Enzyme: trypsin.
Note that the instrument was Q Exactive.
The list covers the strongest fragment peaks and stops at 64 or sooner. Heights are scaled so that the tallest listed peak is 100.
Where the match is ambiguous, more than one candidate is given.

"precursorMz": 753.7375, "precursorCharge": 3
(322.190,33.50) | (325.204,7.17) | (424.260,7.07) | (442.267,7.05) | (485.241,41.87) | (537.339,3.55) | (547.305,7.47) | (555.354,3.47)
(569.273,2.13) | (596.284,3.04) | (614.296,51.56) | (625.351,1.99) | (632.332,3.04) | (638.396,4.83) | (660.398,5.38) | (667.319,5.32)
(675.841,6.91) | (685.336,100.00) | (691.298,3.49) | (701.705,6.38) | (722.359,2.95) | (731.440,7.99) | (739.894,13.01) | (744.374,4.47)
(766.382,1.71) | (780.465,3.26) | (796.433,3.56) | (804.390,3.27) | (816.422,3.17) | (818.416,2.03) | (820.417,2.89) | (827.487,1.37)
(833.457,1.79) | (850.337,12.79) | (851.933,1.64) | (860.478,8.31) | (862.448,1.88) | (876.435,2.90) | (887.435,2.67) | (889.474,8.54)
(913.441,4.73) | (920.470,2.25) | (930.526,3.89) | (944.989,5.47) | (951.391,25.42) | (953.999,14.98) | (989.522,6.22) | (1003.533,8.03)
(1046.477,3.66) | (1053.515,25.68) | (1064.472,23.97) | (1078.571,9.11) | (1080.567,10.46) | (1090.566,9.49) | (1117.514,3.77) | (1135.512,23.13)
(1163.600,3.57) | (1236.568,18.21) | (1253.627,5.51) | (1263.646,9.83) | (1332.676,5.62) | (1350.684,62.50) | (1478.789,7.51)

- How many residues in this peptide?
  It has 20 residues.

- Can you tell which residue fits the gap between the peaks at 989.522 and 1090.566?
  Gap of 101.044 observed, consistent with residue mass 101.048 for threonine (T).

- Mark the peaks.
  547.31 is y5, 660.40 is y6, 731.44 is y7, 860.48 is y8, 989.52 is y9, 1090.57 is y10, 1253.63 is y11, 1350.68 is y12, 675.84 is y12^2, 1478.79 is y13, 739.89 is y13^2, 796.43 is y14^2, 889.47 is y15^2, 954.00 is y16^2, 1003.53 is y17^2, 701.71 is y18^3, 1080.57 is y19^2, 322.19 is y6-NH3^2, 1332.68 is y12-H2O, 944.99 is y16-H2O^2, 691.30 is internal PYTEEA

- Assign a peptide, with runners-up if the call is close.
  VGPVEWLKPYTEEAITELGK, near certain, 99%